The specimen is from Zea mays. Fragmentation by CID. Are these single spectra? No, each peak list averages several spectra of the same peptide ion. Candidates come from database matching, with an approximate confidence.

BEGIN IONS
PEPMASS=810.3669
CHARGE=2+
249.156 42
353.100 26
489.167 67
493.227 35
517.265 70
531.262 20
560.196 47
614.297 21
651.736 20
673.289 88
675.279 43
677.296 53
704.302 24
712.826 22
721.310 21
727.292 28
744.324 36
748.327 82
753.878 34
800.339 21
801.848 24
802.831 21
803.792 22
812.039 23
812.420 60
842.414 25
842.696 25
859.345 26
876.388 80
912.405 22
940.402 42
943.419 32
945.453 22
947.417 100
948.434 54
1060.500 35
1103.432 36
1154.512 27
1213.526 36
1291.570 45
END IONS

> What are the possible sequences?
NDVC[+57.0215]ALAQAC[+57.0215]PASSR, probability 0.99

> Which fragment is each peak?
489.167 (b(4)), 517.265 (y(5)), 560.196 (b(5)), 673.289 (b(6)), 677.296 (y(6)), 727.292 (b(7)-NH3), 744.324 (b(7)), 748.327 (y(7)), 801.848 (precursor-NH3++), 859.345 (y(8)-NH3), 876.388 (y(8)), 943.419 (b(9)), 947.417 (y(9)), 948.434 (y(9) M+1), 1060.500 (y(10)), 1103.432 (b(10)), 1291.570 (y(12))

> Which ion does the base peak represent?
You are looking at y(9) at m/z 947.417, which corresponds to the last 9 residues (AQACPASSR), charge 1+.

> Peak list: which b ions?
b4, b5, b6, b7, b9 and b10.

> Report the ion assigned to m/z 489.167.
Peak at m/z 489.167, assigned b(4): the first 4 residues (NDVC), charge 1+.